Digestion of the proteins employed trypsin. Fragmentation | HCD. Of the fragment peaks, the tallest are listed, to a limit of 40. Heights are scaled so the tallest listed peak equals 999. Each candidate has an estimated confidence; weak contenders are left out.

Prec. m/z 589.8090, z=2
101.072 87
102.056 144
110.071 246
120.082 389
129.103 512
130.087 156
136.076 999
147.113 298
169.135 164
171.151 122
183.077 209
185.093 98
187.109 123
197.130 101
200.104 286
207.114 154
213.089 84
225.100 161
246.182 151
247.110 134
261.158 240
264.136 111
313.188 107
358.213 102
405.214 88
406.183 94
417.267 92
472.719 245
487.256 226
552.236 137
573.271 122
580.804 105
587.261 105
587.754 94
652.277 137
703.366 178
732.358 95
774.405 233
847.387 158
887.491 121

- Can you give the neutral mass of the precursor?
  1177.603 Da [(m/z − 1.00728) × 2].

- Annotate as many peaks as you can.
  147.113 y1 +K, 246.182 y2 +V, 703.366 y6, 774.405 y7 +A, 887.491 y8 +L, 405.214 b3 +QYL, 129.103 y1-H2O, 130.087 y1-NH3, 573.271 b5-H2O, 101.072 a1, 264.136 a2, 580.804 precursor-H2O++, 136.076 imm. Y

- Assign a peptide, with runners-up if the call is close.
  {"QYLADVQDVK": "99%"}

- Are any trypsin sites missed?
  No site was missed.